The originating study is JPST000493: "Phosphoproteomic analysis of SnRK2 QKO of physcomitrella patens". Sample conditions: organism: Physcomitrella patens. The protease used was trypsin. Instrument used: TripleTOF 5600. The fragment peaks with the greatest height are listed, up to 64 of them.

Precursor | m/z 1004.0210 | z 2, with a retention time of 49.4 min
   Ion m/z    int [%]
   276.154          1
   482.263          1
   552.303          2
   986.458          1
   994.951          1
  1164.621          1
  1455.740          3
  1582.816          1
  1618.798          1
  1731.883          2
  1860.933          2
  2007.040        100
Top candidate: (-17.03)-QVTLGFVDLLRDDYIEK (confidence 90%)
Formula: C92H143N21O29 | Precursor error: -4.3 ppm | Intensity explained: 98% | Bonds covered: 7 of 16 | Observed mass: 2006.027 Da
Annotation: y2 276.154, b5 482.263, y4 552.303, y9 1164.621, b13 1455.740, y13 1582.816, b14 1618.798, b15 1731.883, b16 1860.933, precursor 2007.040